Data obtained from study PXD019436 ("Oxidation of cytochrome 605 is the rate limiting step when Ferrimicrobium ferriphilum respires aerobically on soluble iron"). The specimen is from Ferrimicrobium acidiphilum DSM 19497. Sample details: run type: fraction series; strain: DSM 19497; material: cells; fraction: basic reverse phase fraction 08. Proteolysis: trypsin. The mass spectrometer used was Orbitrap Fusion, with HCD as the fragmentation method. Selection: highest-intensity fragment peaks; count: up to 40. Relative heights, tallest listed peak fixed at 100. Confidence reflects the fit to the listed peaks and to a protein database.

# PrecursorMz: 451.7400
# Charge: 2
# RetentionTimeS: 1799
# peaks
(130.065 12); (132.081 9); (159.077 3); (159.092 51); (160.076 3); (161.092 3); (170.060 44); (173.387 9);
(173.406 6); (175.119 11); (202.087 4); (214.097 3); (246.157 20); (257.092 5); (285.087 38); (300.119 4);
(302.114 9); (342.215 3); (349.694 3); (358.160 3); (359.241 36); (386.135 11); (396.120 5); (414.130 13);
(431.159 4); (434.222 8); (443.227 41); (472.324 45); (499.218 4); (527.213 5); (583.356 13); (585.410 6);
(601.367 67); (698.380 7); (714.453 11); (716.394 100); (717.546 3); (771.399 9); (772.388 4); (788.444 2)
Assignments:
175.119: y1 +R
246.157: y2 +A
359.241: y3 +L
472.324: y4 +L
601.367: y5 +E
716.394: y6 +D
302.114: b2 +WD
431.159: b3 +E
342.215: y3-NH3
583.356: y5-H2O
698.380: y6-H2O
349.694: y6-H2O^2
443.227: p-NH3^2
358.160: int DEL
159.092: imm W
Ranking:
1) WDELLAR (prob. 99%)
PTMs: none | Molecular formula: C41H63N11O12 | Calculated monoisotopic mass: 901.4658 Da | Measured neutral mass: 901.465 Da | Order not fixed by the main ion series: none